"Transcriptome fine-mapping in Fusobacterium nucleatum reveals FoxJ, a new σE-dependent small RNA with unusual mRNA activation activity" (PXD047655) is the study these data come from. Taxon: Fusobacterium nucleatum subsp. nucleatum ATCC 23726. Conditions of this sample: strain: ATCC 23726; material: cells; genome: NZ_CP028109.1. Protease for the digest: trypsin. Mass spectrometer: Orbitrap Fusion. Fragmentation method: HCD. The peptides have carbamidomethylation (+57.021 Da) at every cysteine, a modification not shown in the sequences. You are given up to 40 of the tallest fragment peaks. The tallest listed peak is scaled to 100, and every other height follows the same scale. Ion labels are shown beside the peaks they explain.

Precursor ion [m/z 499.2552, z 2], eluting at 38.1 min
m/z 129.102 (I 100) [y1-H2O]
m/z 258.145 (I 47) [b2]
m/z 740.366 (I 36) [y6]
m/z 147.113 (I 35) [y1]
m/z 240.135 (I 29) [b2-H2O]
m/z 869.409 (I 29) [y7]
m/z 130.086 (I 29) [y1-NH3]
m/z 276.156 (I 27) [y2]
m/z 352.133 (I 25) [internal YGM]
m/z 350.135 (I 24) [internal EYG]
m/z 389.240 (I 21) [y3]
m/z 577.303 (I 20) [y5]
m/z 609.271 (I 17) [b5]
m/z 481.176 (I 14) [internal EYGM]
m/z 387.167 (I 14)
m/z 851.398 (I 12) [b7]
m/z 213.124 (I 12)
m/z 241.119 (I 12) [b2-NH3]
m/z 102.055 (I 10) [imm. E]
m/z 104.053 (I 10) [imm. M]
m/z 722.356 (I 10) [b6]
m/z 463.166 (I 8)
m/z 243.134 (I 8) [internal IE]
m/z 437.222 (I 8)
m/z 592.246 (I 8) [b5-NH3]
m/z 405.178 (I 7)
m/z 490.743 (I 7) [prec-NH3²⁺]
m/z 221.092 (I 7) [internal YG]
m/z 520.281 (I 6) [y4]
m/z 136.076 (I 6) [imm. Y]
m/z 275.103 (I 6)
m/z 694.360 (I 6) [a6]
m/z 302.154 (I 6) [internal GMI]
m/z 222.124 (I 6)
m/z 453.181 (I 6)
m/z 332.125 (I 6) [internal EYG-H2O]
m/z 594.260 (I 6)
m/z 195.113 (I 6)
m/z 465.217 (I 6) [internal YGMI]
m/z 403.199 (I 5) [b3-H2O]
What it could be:
#1 KEYGMIEK, probability 0.99
Modified residues: none | Elemental formula: C44H72N10O14S | Explained intensity: 88% | Cleavages seen: 7 of 7 | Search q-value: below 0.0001 | From protein: Small ribosomal subunit protein uS7 (rpsG, Q8RIM0) | Position in protein: 112-119 | Precursor neutral mass: 996.496 Da